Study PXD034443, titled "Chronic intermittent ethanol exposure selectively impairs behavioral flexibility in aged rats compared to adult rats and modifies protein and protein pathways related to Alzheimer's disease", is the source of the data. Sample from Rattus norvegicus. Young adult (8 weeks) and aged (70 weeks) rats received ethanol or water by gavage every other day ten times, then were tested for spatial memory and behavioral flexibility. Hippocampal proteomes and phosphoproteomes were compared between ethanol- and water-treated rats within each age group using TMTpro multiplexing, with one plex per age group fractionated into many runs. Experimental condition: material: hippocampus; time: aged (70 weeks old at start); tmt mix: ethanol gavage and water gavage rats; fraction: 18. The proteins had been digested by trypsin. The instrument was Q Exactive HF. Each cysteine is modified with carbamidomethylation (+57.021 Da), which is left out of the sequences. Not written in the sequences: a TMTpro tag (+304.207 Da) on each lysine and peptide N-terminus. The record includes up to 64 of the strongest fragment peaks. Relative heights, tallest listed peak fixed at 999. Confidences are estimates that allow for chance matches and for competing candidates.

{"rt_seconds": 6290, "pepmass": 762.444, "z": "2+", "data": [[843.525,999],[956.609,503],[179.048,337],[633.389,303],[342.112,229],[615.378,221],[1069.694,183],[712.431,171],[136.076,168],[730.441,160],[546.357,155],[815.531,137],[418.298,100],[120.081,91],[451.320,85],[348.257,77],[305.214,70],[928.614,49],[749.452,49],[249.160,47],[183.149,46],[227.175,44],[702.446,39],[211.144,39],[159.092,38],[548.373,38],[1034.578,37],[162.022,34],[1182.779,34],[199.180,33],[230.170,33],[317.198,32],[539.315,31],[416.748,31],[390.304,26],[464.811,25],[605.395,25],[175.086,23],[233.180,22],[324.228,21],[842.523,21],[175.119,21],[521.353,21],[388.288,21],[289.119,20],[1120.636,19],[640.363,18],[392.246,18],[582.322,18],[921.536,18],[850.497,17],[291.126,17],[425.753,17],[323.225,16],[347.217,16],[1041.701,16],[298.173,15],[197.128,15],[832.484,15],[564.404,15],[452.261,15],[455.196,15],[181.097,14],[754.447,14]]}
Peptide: LQSPIILLYC (prob. 99%)
Elemental formula: C65[13C]7H119N13[15N]2O18S; Theoretical neutral mass: 1522.8754 Da; Matched intensity: 80%; Bond coverage: 9 of 9; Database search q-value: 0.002; Protein: Glutamate receptor ionotropic, NMDA 2B (Grin2b, Q00960); Position in protein: 223-232; Observed mass: 1522.873 Da; Peptide ends: one end was not made by the enzyme
Fragment annotation: 179.048 y1; 342.112 y2; 455.196 y3; 418.298 b1; 546.357 b2; 633.389 b3; 730.441 b4; 843.525 b5; 956.609 b6; 1069.694 b7; 1182.779 b8; 615.378 b3-H2O; 712.431 b4-H2O; 390.304 a1; 605.395 a3; 702.446 a4; 815.531 a5; 928.614 a6; 1041.701 a7; 183.149 PI-CO internal; 199.180 II-CO internal; 211.144 PI internal; 227.175 II internal; 298.173 SPI internal; 324.228 PII internal; 136.076 immonium Y; 305.214 cleaved tag